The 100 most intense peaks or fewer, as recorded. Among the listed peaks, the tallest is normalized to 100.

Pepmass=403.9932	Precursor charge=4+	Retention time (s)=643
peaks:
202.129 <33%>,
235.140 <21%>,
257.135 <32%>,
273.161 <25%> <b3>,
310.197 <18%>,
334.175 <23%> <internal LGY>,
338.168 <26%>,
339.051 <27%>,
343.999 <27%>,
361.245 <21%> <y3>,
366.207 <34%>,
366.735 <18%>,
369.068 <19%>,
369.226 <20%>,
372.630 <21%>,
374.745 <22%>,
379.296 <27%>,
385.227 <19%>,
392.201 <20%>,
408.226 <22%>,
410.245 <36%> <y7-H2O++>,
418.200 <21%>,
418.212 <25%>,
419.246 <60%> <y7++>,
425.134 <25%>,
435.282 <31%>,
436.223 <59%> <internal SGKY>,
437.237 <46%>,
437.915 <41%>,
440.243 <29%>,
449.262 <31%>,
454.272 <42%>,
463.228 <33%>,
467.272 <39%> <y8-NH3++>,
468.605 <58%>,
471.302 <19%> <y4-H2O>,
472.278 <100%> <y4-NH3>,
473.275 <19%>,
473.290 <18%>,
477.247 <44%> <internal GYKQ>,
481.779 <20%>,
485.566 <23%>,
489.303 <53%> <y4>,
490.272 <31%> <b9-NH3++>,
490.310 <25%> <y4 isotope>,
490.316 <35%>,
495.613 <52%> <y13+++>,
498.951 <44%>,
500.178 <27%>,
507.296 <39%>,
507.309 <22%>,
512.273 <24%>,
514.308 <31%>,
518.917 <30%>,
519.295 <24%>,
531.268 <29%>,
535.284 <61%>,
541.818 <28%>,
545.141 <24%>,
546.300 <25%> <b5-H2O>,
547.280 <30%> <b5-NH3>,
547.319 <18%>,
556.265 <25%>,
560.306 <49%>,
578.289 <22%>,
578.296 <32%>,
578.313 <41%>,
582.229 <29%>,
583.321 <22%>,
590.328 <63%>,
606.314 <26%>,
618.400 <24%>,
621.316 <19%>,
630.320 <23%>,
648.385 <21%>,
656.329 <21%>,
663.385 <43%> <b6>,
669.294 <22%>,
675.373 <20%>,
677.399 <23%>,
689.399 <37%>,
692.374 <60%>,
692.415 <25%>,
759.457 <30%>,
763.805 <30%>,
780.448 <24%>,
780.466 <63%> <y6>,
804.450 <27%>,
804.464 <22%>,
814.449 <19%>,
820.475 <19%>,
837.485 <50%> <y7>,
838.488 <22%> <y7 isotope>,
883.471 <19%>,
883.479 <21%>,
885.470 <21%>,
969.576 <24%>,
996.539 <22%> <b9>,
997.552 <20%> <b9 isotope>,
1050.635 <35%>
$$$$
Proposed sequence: KSGKYVLGYKQTLK, near certain, 99%
Modified residues: none
Elemental formula: C75H125N19O20
Precursor error: +5.5 ppm
Matched intensity: 28%
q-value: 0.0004
Organism: Mus musculus
Order taken from the database: S2-G3, K4-V6, T12-K14

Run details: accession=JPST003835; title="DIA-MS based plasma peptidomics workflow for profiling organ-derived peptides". The biological source of the sample is Mus musculus. Conditions of this sample: material: liver; extract: endogenous peptide extract. Digestion protocol: none (no protease). Spectra from timsTOF HT.